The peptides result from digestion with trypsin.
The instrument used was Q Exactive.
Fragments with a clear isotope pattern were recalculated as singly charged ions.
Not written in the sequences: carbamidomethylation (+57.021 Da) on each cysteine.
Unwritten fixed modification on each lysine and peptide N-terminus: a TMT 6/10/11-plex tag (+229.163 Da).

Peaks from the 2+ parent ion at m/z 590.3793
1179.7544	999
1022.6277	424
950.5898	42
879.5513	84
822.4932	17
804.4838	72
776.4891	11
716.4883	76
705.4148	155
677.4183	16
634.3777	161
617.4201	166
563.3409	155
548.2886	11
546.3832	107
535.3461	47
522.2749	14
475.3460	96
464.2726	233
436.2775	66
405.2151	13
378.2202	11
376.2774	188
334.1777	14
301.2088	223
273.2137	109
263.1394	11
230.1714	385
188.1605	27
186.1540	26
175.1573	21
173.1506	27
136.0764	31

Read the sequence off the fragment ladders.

For the precursor at m/z 590.3793 in charge state 2+, the neutral mass is 1178.744 Da.

y-ion ladder, read starting at the C-terminus, from H2O plus a proton (19.018):
y1 376.2774: +357.2596 = K(+229.16)
y2 475.3460: +99.0686 = V
y3 546.3832: +71.0372 = A
y4 617.4201: +71.0369 = A
y5 716.4883: +99.0682 = V
y6 879.5513: +163.0630 = Y
Difference between MH+ and the last y ion: 300.20 = A with the terminal +229.16

b series, N-terminal residue first, counted from a proton (1.007):
b1 301.2088: +300.2015 = A with the terminal +229.16
b2 464.2726: +163.0638 = Y
b3 563.3409: +99.0683 = V
b4 634.3777: +71.0368 = A
b5 705.4148: +71.0371 = A
b6 804.4838: +99.0690 = V
The last b ion falls 357.26 short of MH+ minus water, which corresponds to K(+229.16)

The matching sequence is AYVAAVK, which has a calculated mass of 1178.743 Da.

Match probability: 0.99
Annotation: 136.0764 = immonium Y, 230.1714 = intact tag, 263.1394 = internal YV, 273.2137 = a1, 301.2088 = b1, 334.1777 = internal YVA, 376.2774 = y1, 405.2151 = internal YVAA, 436.2775 = a2, 464.2726 = b2, 475.3460 = y2, 535.3461 = a3, 546.3832 = y3, 563.3409 = b3, 617.4201 = y4, 634.3777 = b4, 677.4183 = a5, 705.4148 = b5, 716.4883 = y5, 776.4891 = a6, 804.4838 = b6, 879.5513 = y6, 1179.7544 = parent